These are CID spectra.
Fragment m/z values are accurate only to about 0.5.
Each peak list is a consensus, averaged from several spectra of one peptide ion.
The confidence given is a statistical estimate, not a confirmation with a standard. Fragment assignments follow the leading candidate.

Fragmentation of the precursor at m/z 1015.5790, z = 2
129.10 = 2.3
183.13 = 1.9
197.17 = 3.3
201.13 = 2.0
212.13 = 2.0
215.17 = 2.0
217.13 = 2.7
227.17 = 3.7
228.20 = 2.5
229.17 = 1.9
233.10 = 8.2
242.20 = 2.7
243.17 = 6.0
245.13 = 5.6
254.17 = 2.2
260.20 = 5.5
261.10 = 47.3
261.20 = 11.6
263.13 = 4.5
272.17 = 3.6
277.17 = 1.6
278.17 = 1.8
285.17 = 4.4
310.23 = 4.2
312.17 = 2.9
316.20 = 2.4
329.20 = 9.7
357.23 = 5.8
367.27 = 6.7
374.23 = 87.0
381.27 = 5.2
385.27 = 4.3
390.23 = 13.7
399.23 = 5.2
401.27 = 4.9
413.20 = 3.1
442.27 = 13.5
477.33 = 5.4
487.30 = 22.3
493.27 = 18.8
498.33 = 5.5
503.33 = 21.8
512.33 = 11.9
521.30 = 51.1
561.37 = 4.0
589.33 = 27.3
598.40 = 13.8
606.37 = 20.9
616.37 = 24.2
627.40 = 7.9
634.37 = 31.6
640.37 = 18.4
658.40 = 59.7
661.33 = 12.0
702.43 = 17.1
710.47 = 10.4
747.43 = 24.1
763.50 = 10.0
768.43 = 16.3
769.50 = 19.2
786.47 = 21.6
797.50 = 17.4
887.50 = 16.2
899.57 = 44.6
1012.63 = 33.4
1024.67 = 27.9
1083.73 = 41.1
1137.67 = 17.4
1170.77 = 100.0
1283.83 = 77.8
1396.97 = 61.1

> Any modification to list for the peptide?
None.

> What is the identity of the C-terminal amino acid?
Lysine [K].

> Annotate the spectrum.
129.10 (y_1-H2O), 233.10 (a_2), 242.20 (y_2-H2O), 260.20 (y_2), 261.10 (b_2), 374.23 (y_3 or b_3), 493.27 (a_4), 503.33 (y_4-H2O or b_4-H2O), 521.30 (y_4 or b_4), 606.37 (a_5), 616.37 (b_5-H2O), 634.37 (b_5), 640.37 (y_5-H2O), 658.40 (y_5), 747.43 (b_6), 768.43 (y_6-H2O), 769.50 (y_6-NH3), 786.47 (y_6), 899.57 (y_7), 1012.63 (y_8), 1083.73 (y_9), 1170.77 (y_10), 1283.83 (y_11), 1396.97 (y_12)

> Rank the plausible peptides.
MELFLLLSAILQHFNLK 0.99